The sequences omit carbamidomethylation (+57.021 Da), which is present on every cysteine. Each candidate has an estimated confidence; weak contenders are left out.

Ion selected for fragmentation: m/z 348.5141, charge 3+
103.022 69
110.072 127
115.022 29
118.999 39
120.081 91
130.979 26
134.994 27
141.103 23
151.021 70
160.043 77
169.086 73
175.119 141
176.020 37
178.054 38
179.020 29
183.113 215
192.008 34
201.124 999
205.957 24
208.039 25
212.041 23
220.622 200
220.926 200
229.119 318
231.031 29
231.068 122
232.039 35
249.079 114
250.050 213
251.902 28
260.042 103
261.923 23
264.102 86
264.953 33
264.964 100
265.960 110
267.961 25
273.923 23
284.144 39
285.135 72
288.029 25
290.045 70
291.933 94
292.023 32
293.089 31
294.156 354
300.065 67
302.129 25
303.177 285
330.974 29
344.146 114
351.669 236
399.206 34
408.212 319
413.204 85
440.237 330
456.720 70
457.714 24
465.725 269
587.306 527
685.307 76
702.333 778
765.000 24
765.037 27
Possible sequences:
1. LDLDFHQR (very strong, 99%)
Mods: none
Formula: C46H70N14O14
Mass error: +0.8 ppm
Precursor neutral mass: 1042.520 Da
Explained peaks:
- immonium H, 110.07
- immonium F, 120.08
- y1, 175.12
- a2, 201.12
- y3^2+, 220.62
- b2, 229.12
- int FH, 285.14
- y4^2+, 294.16
- y2, 303.18
- int DLD, 344.15
- y5^2+, 351.67
- y6-H2O^2+, 399.21
- y6^2+, 408.21
- y3, 440.24
- y7-H2O^2+, 456.72
- y7^2+, 465.73
- y4, 587.31
- y5-NH3, 685.31
- y5, 702.33

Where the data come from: Biological source: Homo sapiens. Conditions of this sample: strain: U2OS; material: cells; method: Q Exactive HF; fraction: F2. Peptides were generated by digestion with trypsin. Fragmentation was done with HCD.